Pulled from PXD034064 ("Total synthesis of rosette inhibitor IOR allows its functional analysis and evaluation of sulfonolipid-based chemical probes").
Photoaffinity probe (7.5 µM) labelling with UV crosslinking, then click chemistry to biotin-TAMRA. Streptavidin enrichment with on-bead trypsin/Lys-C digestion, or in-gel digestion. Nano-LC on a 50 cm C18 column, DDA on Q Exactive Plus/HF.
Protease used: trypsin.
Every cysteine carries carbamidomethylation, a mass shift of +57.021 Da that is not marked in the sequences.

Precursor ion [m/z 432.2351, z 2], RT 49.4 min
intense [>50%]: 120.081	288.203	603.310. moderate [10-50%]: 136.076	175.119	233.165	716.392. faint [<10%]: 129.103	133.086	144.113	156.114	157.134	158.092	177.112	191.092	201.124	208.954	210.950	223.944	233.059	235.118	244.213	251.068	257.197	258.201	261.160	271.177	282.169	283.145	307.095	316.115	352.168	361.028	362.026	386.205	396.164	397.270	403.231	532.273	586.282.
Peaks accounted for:
m/z 120.081: Imm-F
m/z 158.092: y1-NH3
m/z 175.119: y1
m/z 233.165: a2
m/z 261.160: b2
m/z 271.177: y2-NH3
m/z 288.203: y2
m/z 316.115: internal-AED
m/z 386.205: y3-NH3
m/z 403.231: y3
m/z 532.273: y4
m/z 586.282: y5-NH3
m/z 603.310: y5
m/z 716.392: y6
Sequences that fit:
* FLAEDLR, 99%
PTMs: none; Calculated monoisotopic mass: 862.4549 Da; Precursor error: +0.9 ppm; Backbone bonds with an ion: 6 of 6; Taxon: Echinicola pacifica; Order not fixed by the main ion series: none